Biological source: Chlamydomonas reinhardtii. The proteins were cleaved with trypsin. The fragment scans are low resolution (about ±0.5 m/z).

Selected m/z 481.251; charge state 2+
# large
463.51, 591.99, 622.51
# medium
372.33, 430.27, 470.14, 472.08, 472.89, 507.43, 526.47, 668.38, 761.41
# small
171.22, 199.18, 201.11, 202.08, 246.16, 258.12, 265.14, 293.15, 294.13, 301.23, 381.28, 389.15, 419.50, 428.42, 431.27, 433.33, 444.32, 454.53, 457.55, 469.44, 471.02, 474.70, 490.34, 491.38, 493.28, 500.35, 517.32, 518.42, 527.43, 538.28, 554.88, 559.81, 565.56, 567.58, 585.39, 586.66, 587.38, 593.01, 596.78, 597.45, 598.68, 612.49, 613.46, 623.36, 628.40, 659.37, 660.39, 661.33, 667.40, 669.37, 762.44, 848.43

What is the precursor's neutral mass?
The expression (m/z − 1.00728) × 2 evaluates to 960.487 Da.

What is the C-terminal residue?
R, arginine.

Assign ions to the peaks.
y2 +AR 246.16
y4 +ED 490.34
y6 +GI 660.39
y7 +T 761.41
y7²⁺ 381.28
y8 +S 848.43
b2 +IS 201.11
y5-H2O 585.39
y5-H2O²⁺ 293.15
y7-H2O²⁺ 372.33
a5 444.32
precursor-H2O²⁺ 472.08
y6 iso1 661.33
y7 iso1 762.44

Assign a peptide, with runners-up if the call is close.
ISTGIEDAR, firm

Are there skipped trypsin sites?
None were missed.

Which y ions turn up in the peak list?
y2, y4, y6, y7 and y8.

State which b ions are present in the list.
b2.

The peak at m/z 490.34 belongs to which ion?
m/z 490.34 = y4; the last 4 residues (EDAR), charge 1+.